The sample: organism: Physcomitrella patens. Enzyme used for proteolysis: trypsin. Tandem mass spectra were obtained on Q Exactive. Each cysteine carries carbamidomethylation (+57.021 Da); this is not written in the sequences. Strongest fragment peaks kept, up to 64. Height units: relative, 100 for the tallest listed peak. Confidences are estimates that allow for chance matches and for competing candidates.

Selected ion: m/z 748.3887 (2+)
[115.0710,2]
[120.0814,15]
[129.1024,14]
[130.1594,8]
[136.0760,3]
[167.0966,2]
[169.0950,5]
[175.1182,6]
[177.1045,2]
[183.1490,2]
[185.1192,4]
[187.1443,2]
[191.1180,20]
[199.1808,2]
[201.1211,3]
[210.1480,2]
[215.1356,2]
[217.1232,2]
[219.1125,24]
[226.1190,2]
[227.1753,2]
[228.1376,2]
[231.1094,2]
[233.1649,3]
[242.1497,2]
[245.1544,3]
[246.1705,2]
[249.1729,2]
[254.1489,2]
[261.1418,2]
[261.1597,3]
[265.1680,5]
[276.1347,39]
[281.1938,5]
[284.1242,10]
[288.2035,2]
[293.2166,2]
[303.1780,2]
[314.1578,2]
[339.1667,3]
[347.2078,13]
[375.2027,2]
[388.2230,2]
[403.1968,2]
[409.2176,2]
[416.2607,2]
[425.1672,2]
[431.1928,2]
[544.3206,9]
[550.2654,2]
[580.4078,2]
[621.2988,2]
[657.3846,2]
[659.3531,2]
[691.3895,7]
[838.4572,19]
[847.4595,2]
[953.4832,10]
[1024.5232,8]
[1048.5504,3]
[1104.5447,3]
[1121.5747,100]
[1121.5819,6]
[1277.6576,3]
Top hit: AFGVPADFFGALAGR, 99%
Monoisotopic mass: 1494.7619 Da | Precursor error: +0.6 ppm | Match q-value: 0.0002 | From protein: thioredoxin-dependent peroxiredoxin (LOC112277170, A0A2K1IDG0) | Location: 171-185 | Neutral mass: 1494.763 Da
Peak labels: 1121.5747 is y11, 276.1347 is b3, 219.1125 is b2, 191.1180 is a2, 838.4572 is y8, 120.0814 is immonium F, 347.2078 is a4, 953.4832 is y9, 284.1242 is internal PAD, 544.3206 is y6, 1024.5232 is y10, 691.3895 is y7, 175.1182 is y1, 1277.6576 is y13, 1104.5447 is y11-NH3, 416.2607 is y4, 254.1489 is internal GVP, 431.1928 is internal PADF, 375.2027 is b4, 242.1497 is internal GAL, 303.1780 is y3